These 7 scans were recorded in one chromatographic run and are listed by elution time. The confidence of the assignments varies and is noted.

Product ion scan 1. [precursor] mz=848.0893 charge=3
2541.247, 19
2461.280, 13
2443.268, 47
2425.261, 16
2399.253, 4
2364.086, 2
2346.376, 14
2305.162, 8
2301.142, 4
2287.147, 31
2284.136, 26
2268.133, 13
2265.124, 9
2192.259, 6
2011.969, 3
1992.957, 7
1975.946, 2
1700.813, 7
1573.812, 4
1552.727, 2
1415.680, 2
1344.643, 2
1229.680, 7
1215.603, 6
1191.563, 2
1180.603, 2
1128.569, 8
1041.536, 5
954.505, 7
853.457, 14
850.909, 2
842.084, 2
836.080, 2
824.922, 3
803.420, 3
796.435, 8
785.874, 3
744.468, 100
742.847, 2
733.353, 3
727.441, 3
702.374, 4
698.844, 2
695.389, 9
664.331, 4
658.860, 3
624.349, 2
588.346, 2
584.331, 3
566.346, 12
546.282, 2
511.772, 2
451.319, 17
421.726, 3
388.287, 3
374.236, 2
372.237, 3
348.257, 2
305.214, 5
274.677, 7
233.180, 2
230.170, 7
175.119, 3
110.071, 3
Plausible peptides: {"[TMTpro]-SRLT[Phospho]PTSAESSSTGTEDK[TMTpro]": "more likely than not", "[TMTpro]-S[Phospho]RLTPTSAESSSTGTEDK[TMTpro]": "less likely"}
The peaks do not settle the modification site.
Precursor neutral mass: 2541.246 Da
What each peak is, assuming the first:
b2++ 274.677
intact tag 305.214
b4++ 421.726
y1+ 451.319
b6-H2O++ 511.772
y2+ 566.346
b10-H3PO4++ 658.860
b9++ 664.331
y3+ 695.389
b10-H2O++ 698.844
b11-H3PO4++ 702.374
b11-NH3++ 742.847
b4-H3PO4+ 744.468
b12-H2O++ 785.874
y4+ 796.435
b14-H3PO4++ 824.922
precursor-H2O+++ 842.084
y14++ 850.909
y5+ 853.457
y6+ 954.505
y7+ 1041.536
y8+ 1128.569
b8-H2O+ 1180.603
y9+ 1215.603
b9-H3PO4+ 1229.680
y10+ 1344.643
y11+ 1415.680
y14+ 1700.813

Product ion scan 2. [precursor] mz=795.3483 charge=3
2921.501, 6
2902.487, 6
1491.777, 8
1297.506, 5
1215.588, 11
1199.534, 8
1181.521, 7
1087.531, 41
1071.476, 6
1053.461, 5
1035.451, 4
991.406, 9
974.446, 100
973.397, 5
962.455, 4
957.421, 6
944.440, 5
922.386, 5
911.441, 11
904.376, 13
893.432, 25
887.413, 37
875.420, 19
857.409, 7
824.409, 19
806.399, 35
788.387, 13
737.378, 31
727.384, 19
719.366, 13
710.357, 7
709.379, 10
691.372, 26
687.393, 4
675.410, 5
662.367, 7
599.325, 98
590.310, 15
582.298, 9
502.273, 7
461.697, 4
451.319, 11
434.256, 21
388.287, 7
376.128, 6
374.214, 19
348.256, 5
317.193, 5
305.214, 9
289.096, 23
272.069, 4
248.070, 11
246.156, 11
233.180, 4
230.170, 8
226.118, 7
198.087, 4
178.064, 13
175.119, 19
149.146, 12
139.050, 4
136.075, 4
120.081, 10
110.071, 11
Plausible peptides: {"[TMTpro]-ESS[Phospho]FSSC[Carbamidomethyl]QLSC[Carbamidomethyl]QPQGAAR": "about even", "[TMTpro]-ES[Phospho]SFSSC[Carbamidomethyl]QLSC[Carbamidomethyl]QPQGAAR": "about even"}
The peaks do not settle the modification site.
Precursor neutral mass: 2383.023 Da
What each peak is, assuming the first:
imm F 120.081
y1+ 175.119
internal QP 226.118
y2+ 246.156
internal SC[Carbamidomethyl] 248.070
internal C[Carbamidomethyl]Q 289.096
intact tag 305.214
y3+ 317.193
y4+ 374.214
internal SC[Carbamidomethyl]Q 376.128
b1+ 434.256
y5+ 502.273
y6-NH3+ 582.298
b3-H3PO4+ 590.310
y6+ 599.325
y7-NH3+ 710.357
y7+ 727.384
b4-H3PO4+ 737.378
b5-H3PO4+ 824.409
y8+ 887.413
b5-H2O+ 904.376
b6-H3PO4+ 911.441
b5+ 922.386
y9-NH3+ 957.421
y9+ 974.446
b6-H2O+ 991.406
b7-H3PO4+ 1071.476
y10+ 1087.531
b8-H3PO4+ 1199.534
y11+ 1215.588
b8+ 1297.506

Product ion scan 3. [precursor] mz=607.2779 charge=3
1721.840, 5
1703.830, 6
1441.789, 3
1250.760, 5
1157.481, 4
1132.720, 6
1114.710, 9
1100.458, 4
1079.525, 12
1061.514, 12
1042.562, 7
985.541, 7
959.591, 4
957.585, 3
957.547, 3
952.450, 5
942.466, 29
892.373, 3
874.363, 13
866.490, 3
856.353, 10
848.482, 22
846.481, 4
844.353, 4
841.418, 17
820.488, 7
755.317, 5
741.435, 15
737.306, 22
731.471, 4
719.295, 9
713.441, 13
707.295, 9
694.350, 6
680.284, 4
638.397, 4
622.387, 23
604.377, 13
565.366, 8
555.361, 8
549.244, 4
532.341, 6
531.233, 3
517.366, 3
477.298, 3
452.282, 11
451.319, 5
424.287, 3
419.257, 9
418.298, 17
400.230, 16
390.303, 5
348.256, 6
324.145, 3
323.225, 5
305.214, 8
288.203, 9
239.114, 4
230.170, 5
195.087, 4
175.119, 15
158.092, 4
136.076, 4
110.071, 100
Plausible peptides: {"[TMTpro]-FLGPEHGMSSMS[Phospho]R": "about even", "[TMTpro]-FLGPEHGMSS[Phospho]MSR": "less likely", "[TMTpro]-FLGPEHGMS[Phospho]SMSR": "less likely"}
The peaks do not settle the modification site.
Precursor neutral mass: 1818.812 Da
What each peak is, assuming the first:
imm H 110.071
y1-NH3+ 158.092
y1+ 175.119
internal HG 195.087
intact tag 305.214
a1+ 424.287
b1+ 452.282
y5-H3PO4+ 549.244
b2+ 565.366
b3-H2O+ 604.377
b3+ 622.387
y6-H3PO4+ 680.284
y7-H3PO4+ 737.306
a5+ 820.488
b5+ 848.482
y8-H3PO4+ 874.363
a6+ 957.547
b6+ 985.541
b7+ 1042.562
y10-H3PO4+ 1100.458
y11-H3PO4+ 1157.481

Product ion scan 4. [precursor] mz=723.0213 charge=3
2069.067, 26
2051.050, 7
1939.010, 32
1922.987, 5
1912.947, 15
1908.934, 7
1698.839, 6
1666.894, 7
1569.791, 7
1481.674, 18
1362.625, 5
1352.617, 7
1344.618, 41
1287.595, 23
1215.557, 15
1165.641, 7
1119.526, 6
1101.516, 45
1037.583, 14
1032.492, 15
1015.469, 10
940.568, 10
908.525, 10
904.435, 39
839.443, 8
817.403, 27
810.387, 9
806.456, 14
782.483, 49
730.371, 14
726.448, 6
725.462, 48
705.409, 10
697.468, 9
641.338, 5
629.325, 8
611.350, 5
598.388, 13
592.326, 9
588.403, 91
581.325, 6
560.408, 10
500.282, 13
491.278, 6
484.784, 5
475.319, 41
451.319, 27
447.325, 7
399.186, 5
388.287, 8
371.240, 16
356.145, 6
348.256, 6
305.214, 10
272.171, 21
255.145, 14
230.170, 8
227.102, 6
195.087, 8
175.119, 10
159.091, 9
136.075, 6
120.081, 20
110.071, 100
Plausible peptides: {"[TMTpro]-GLLHGWS[Phospho]QSSTEEVPR": "almost certain"}
Precursor neutral mass: 2166.042 Da
What each peak is:
imm H 110.071
imm W 159.091
y1+ 175.119
internal HG 195.087
y2-NH3+ 255.145
y2+ 272.171
intact tag 305.214
y3+ 371.240
a2+ 447.325
b2+ 475.319
b6++ 484.784
y4+ 500.282
a3+ 560.408
b3+ 588.403
y5+ 629.325
a4+ 697.468
b4+ 725.462
y6+ 730.371
b5+ 782.483
y7+ 817.403
y8+ 904.435
y9-NH3+ 1015.469
y9+ 1032.492
b7-H3PO4+ 1037.583
y10-H3PO4+ 1101.516
b8-H3PO4+ 1165.641
y11-H3PO4+ 1287.595
y12-H3PO4+ 1344.618
y13-H3PO4+ 1481.674
b12-H3PO4+ 1569.791
b13-H3PO4+ 1698.839

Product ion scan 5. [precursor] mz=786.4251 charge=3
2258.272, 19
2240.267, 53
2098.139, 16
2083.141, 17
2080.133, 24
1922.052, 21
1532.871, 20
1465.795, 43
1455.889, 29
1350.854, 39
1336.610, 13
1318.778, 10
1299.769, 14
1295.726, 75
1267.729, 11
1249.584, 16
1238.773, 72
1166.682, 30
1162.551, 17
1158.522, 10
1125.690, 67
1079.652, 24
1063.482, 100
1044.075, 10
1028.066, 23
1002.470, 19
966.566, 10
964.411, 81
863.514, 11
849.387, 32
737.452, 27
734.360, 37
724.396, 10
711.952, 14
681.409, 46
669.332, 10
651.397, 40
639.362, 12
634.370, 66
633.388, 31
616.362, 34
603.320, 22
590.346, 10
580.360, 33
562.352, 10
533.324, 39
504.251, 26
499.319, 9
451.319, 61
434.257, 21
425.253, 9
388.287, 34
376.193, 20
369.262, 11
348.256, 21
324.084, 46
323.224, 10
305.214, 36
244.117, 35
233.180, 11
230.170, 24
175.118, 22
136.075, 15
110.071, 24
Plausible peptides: {"[TMTpro]-RYAALSLSETS[Phospho]LTEK[TMTpro]": "highly likely", "[TMTpro]-RYAALSLSET[Phospho]SLTEK[TMTpro]": "less likely"}
The peaks do not settle the modification site.
Precursor neutral mass: 2356.253 Da
What each peak is, assuming the first:
imm Y 136.075
intact tag 305.214
y1+ 451.319
y2-H2O+ 562.352
y2+ 580.360
b9-H2O++ 639.362
y3+ 681.409
y5-H3PO4+ 863.514
b6+ 966.566
b7+ 1079.652
b8+ 1166.682
a9+ 1267.729
b9+ 1295.726
b11-H3PO4+ 1465.795

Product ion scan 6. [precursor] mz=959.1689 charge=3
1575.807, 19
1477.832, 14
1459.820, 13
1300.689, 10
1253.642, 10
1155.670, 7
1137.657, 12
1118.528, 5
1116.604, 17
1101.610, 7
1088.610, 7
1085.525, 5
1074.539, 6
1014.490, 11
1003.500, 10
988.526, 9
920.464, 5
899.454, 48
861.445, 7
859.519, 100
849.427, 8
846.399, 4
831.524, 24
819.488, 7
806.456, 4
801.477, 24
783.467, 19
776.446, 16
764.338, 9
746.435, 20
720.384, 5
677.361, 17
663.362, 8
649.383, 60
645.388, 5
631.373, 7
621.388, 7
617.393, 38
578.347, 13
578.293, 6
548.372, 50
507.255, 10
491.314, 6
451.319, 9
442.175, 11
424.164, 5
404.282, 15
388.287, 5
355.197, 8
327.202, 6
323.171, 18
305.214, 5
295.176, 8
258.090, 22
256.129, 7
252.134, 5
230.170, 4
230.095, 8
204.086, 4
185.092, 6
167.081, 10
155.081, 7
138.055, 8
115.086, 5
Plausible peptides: {"[TMTpro]-VSSAPIPC[Carbamidomethyl]PSPGPAPSAVPSS[Phospho]PK[TMTpro]": "almost certain"}
Precursor neutral mass: 2874.485 Da
What each peak is:
internal PG 155.081
internal PS-H2O 167.081
internal PS 185.092
internal PC[Carbamidomethyl]-CO 230.095
internal PGP 252.134
internal SAP 256.129
internal PC[Carbamidomethyl] 258.090
intact tag 305.214
internal PGPA 323.171
internal PSAV 355.197
b1+ 404.282
internal PC[Carbamidomethyl]PS 442.175
y1+ 451.319
b2+ 491.314
internal PSPGPA 507.255
y2+ 548.372
b3+ 578.347
y3-H3PO4+ 617.393
a4+ 621.388
b4-H2O+ 631.373
b4+ 649.383
b5+ 746.435
y5-H3PO4+ 801.477
a6+ 831.524
b6+ 859.519
y5+ 899.454
a8+ 1088.610
b8+ 1116.604
y9-H3PO4+ 1155.670
y9+ 1253.642
b10+ 1300.689
y13-H3PO4+ 1477.832
y13+ 1575.807

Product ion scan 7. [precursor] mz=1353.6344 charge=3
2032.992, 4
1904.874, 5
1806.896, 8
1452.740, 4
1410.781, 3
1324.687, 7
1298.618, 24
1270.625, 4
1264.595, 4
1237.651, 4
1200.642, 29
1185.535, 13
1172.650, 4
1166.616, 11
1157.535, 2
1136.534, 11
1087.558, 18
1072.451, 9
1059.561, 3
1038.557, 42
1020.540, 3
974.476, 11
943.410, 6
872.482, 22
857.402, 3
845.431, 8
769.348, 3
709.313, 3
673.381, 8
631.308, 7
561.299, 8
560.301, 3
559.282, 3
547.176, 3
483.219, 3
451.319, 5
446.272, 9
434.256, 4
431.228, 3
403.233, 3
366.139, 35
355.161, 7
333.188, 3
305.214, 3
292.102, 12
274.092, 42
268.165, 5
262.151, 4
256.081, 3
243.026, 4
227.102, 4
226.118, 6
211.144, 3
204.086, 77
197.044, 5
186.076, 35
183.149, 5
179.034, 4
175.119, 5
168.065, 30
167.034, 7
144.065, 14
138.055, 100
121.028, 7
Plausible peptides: {"[TMTpro]-EGS[Phospho]LGDELLPLGYAEPEPQEGASAGAPS[Phospho]PTLDLASR": "almost certain"}
Precursor neutral mass: 4057.881 Da
What each peak is:
y1+ 175.119
internal GAP 226.118
y2+ 262.151
internal PLG 268.165
intact tag 305.214
y3+ 333.188
internal EPQ 355.161
internal PLGY 431.228
b1+ 434.256
y4+ 446.272
internal PQEGA 483.219
b3-H3PO4+ 560.301
y5+ 561.299
internal PLGYAE 631.308
b4-H3PO4+ 673.381
b6-H3PO4+ 845.431
y8+ 872.482
b6+ 943.410
b7-H3PO4+ 974.476
y10-H3PO4+ 1038.557
b7+ 1072.451
b8-H3PO4+ 1087.558
y10+ 1136.534
a8+ 1157.535
y12-H3PO4+ 1166.616
b8+ 1185.535
b9-H3PO4+ 1200.642
y13-H3PO4+ 1237.651
y12+ 1264.595
a9+ 1270.625
b9+ 1298.618
y14-H3PO4+ 1324.687
b11-H3PO4+ 1410.781
y16-H3PO4+ 1452.740
y19-H3PO4+ 1806.896
y19+ 1904.874
y21-H3PO4+ 2032.992

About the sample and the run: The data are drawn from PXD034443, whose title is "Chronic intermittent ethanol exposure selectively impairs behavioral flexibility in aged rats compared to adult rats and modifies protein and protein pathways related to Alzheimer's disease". Sample source (organism): Rattus norvegicus. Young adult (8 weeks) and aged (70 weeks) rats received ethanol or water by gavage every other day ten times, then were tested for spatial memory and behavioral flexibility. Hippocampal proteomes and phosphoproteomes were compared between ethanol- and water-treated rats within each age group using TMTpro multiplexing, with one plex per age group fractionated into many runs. Sample conditions: material: hippocampus; time: aged (70 weeks old at start); extract: phosphopeptide enrichment; tmt mix: ethanol gavage and water gavage rats; fraction: 4. Proteolysis was carried out with trypsin. MS/MS acquired on Q Exactive HF.